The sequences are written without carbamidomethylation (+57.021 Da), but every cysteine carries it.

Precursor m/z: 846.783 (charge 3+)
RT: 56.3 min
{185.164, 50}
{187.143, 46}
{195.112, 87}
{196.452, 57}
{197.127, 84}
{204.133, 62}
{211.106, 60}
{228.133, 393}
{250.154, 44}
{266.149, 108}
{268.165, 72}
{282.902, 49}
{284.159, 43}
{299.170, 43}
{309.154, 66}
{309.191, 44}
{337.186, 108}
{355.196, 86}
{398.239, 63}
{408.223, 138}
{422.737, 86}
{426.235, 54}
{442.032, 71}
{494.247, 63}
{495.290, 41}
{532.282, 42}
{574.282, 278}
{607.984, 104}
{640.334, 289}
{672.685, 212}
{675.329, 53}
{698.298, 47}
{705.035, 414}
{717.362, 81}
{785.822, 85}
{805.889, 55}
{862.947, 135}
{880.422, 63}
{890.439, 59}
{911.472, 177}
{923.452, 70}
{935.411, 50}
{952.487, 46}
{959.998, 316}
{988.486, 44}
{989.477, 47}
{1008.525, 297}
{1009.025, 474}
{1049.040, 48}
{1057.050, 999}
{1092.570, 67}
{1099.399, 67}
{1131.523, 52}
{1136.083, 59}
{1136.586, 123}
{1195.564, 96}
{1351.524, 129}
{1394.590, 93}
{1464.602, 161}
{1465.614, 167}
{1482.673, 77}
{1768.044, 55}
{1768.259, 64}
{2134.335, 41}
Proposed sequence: APVSAPPPPPPSRPGMSAPPPPPPSR
How sure: 90%
Alternatives: none found
Mods: none
Molecular formula: C115H180N32O31S
Calculated monoisotopic mass: 2537.3213 Da
Intensity explained: 44%
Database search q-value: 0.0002
From protein: WASP like actin nucleation promoting factor (WASL, A0A671Z227)
Position in protein: 318-343
Taxon: Sparus aurata
Order taken from the database: A1-V3, P10-A18, P19-R26
Matched peaks: [(422.737, "y_8++"), (862.947, "y_17++"), (911.472, "y_18++"), (959.998, "y_19++"), (1008.525, "y_20++"), (1057.050, "y_21++"), (1092.570, "y_22++"), (1136.083, "y_23++"), (268.165, "b_3"), (355.196, "b_4"), (426.235, "b_5"), (250.154, "b_3-H2O"), (337.186, "b_4-H2O"), (408.223, "b_5-H2O"), (398.239, "a_5"), (266.149, "internal APP"), (284.159, "internal PVS"), (1009.025, "y_20++ iso1"), (1136.586, "y_23++ iso1")]

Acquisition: The origin of the sample is Sparus aurata. The protein sample was treated with trypsin for digestion. The instrument was Q Exactive.